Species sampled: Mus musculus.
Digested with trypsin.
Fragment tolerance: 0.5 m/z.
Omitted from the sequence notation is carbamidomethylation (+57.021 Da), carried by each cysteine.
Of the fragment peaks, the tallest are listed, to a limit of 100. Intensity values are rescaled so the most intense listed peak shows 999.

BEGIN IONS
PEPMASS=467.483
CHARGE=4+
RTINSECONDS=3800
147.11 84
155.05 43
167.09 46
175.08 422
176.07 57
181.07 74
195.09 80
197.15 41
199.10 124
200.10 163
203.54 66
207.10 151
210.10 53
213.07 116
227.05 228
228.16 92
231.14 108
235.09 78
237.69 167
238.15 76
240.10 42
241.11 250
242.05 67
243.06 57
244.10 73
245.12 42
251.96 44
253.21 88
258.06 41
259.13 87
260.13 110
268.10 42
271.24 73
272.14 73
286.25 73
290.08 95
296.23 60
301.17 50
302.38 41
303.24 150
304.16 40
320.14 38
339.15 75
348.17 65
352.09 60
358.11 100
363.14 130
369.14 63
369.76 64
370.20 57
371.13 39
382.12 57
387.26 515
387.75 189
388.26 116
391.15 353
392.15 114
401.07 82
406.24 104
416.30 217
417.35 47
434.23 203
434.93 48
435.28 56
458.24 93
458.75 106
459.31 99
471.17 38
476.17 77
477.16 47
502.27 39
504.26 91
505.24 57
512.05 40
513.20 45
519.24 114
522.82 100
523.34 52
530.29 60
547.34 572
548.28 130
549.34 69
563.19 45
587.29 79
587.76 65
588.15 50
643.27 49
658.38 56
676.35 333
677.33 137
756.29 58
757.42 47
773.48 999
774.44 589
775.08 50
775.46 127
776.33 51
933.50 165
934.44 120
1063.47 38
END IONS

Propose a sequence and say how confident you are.
1. AKAYLEEECPEMLKR (confidence 0.99)

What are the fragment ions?
| m/z | ion |
|---|---|
| 175.08 | y1 +R |
| 303.24 | y2 +K |
| 416.30 | y3 +L |
| 773.48 | y6 +PEM |
| 387.26 | y6^2 |
| 933.50 | y7 +C |
| 200.10 | b2 +AK |
| 271.24 | b3 +A |
| 434.23 | b4 +Y |
| 458.24 | y7-18^2 |
| 522.82 | y8-18^2 |
| 253.21 | b3-18 |
| 406.24 | a4 |
| 547.34 | y4 or b5 |
| 676.35 | y5 or b6 |
| 417.35 | y3 M+1 |
| 774.44 | y6 M+1 |

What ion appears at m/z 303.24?
The signal at m/z 303.24 corresponds to y2, namely the last 2 residues (KR), charge 1+.

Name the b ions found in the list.
b2, b3 and b4.

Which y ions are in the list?
y1, y2, y3, y6 and y7.